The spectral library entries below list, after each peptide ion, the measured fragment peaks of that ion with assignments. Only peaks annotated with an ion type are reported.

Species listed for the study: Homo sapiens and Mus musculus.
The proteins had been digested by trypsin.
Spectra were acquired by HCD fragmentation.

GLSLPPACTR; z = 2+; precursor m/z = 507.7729
1. 143.118	0.25 [a2]
2. 171.112	0.17 [b2]
3. 173.128	0.08 [LS-CO internal]
4. 175.119	0.08 [y1]
5. 183.114	0.02 [LS-H2O internal]
6. 201.123	0.05 [LS internal]
7. 240.134	0.24 [b3-H2O]
8. 258.145	0.20 [b3]
9. 274.137	0.04 [y5^2]
10. 322.662	0.43 [y6^2]
11. 353.219	0.04 [b4-H2O]
12. 547.265	0.18 [y5]
13. 626.311	0.03 [y6-H2O]
14. 627.290	0.07 [y6-NH3]
15. 644.317	1.00 [y6]
16. 757.406	0.07 [y7]
17. 844.436	0.20 [y8]
ID confidence: 99%